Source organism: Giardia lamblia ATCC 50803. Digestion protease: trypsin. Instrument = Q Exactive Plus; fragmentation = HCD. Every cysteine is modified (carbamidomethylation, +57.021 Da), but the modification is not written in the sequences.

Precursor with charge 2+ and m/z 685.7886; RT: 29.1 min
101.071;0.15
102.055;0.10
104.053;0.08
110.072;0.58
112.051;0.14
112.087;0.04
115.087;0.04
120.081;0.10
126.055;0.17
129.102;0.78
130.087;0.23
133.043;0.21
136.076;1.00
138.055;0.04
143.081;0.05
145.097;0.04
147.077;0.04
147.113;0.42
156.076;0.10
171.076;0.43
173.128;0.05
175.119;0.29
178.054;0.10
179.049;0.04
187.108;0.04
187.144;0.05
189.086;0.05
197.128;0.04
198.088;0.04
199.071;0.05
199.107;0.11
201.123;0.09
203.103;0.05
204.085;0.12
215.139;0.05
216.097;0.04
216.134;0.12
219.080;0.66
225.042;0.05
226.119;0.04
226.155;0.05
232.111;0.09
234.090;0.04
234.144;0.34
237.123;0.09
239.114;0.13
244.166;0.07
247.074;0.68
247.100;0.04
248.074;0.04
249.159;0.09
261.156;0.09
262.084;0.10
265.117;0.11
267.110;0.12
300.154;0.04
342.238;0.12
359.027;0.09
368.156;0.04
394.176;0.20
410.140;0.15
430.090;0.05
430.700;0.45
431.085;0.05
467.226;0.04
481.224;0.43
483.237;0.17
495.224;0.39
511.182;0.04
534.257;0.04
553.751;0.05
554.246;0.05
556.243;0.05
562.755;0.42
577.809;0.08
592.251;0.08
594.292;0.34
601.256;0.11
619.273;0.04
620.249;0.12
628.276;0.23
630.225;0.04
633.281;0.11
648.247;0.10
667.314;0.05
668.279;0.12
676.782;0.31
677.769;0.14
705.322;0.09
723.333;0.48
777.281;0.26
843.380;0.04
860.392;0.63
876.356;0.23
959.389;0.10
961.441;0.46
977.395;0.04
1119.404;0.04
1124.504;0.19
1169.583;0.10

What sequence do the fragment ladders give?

Precursor m/z = 685.7886, charge = 2+, neutral mass = 1369.563 Da.

y ladder, read from the C-terminal end, beginning with water plus a proton (19.018):
y1 147.113: +128.095 = K
y2 234.144: +87.031 = S
y3 394.176: +160.032 = C(+57.02)
y4 495.224: +101.048 = T
y5 594.292: +99.068 = V
y6 723.333: +129.041 = E
y7 860.392: +137.059 = H
y8 961.441: +101.049 = T
y9 1124.504: +163.063 = Y
Remaining mass between the last y ion and MH+: 246.07 = possibly D + M (order not shown)

Start at 1.007 (a proton) and follow the b series from the N-terminus:
b2 247.074: +246.067 = possibly D + M (order not shown)
b3 410.140: +163.066 = Y
b4 511.182: +101.042 = T
b5 648.247: +137.065 = H
b6 777.281: +129.034 = E
b7 876.356: +99.075 = V
b8 977.395: +101.039 = T
What remains between the final b ion and the whole peptide (MH+, less water)? 375.16 = residues left unassigned

Reading, N- to C-terminus: <246.067>YTHEVTCSK (unresolved stretches are given as masses).

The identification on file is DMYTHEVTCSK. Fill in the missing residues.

246.067 = DM (calculated 246.067)
The whole peptide comes to 1369.564 Da, against 1369.563 measured.

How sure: 0.99
Fragment matches: y1 = 147.11; y2 = 234.14; y3 = 394.18; y4 = 495.22; y5 = 594.29; y6 = 723.33; y7 = 860.39; y7^2+ = 430.70; y8 = 961.44; y8^2+ = 481.22; y9 = 1124.50; y9^2+ = 562.76; y10^2+ = 628.28; b2 = 247.07; b3 = 410.14; b4 = 511.18; b5 = 648.25; b6 = 777.28; b7 = 876.36; b8 = 977.40; y1-H2O = 129.10; y1-NH3 = 130.09; y2-H2O = 216.13; y6-H2O = 705.32; y9-H2O^2+ = 553.75; y9-NH3^2+ = 554.25; y10-H2O^2+ = 619.27; b8-H2O = 959.39; a2 = 219.08; a5 = 620.25; prec-H2O^2+ = 676.78; int(VT-CO) = 173.13; int(VT) = 201.12; int(TC-CO) = 234.09; int(YT-CO) = 237.12; int(TH) = 239.11; int(TC) = 262.08; int(YT) = 265.12; int(HE) = 267.11; int(THE) = 368.16; int(THEV) = 467.23; imm. E = 102.06; imm. M = 104.05; imm. H = 110.07; imm. C(cam) = 133.04; imm. Y = 136.08